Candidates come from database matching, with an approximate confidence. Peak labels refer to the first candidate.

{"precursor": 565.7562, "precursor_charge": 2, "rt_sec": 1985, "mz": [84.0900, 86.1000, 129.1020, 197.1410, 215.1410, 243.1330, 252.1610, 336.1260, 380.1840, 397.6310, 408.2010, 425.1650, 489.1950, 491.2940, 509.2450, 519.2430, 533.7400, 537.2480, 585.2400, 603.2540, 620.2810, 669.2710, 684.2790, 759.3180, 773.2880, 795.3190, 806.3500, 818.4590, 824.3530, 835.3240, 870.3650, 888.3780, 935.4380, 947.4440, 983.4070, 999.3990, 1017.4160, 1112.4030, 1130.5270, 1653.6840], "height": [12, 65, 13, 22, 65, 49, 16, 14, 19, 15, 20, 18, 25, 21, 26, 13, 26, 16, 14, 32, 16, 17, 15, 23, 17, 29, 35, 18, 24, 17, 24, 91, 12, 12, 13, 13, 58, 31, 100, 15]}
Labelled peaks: 215.1410 a(2); 243.1330 b(2); 408.2010 int(GVNH); 489.1950 y(3); 759.3180 y(6); 870.3650 y(7)-H2O; 888.3780 y(7); 999.3990 y(8)-H2O; 1017.4160 y(8)
Likeliest peptide: IEEGVNHM[Oxidation]W (firm, 99%)
PTMs: oxidation on M8; Calculated monoisotopic mass: 1129.4862 Da; Explained intensity: 34%; Backbone bonds with an ion: 4 of 8; Neutral mass: 1129.498 Da; Order not shown by the fragments: G4-N6, H7-W9

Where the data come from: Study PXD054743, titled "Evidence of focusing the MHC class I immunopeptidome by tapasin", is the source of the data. The sample analysed here came from Homo sapiens. Non-denaturing cell lysis, MHC class I immunoaffinity purification with pan-HLA class I antibody W6/32, acid elution of peptides, fractionation into 9 peptide pools per line; DDA on a SCIEX TripleTOF 5600+. Conditions of this sample: strain: LCL 721.220; material: B-lymphoblast cell line; genotype: HLA-B*44:02 with tapasin; extract: MHC class I immunoaffinity purified peptides, acid eluted; fraction: 7. Digestion protocol: none (no protease). Measured on TripleTOF 5600.